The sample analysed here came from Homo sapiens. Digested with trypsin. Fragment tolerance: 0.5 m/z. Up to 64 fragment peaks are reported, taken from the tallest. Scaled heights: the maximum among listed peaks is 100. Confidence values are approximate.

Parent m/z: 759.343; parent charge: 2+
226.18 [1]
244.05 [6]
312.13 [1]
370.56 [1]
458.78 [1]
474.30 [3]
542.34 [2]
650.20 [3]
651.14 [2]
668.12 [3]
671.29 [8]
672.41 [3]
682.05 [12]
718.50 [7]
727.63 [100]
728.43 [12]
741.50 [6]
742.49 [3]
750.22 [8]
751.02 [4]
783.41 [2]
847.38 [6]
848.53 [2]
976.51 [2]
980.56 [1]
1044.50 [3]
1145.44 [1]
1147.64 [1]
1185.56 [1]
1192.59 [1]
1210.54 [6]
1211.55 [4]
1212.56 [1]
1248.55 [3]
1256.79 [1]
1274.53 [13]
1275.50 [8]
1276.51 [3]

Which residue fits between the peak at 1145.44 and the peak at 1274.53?
Gap: 129.09 | Match: glutamate (E) | Residue mass: 129.04

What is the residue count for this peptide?
The peptide has 12 residues.

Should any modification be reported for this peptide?
Yes, specifically an acetaldehyde adduct on the N-terminus and oxidation on M7.

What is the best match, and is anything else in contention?
(+26.02)-ERTEEPM(+15.99)ETEPK
Est. probability: 0.85

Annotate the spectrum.
y2-H2O+ 226.18 | y2+ 244.05 | b2+ 312.13 | y4+ 474.30 | b4+ 542.34 | b5+ 671.29 | b5+ 13C 672.41 | y11++ 682.05 | y7+ 847.38 | y7+ 13C 848.53 | b8+ 1044.50 | b9+ 1145.44 | b10+ 1274.53 | b10+ 13C 1275.50

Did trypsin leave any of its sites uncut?
1, C-terminal to R2.

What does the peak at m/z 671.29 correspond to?
At m/z 671.29: b5+, corresponding to the first 5 residues (ERTEE), charge 1+.

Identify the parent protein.
Chromodomain-helicase-DNA-binding protein 4 (CHD4, Q14839), residues 1625 to 1636.

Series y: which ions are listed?
y2, y4, y7 and y11.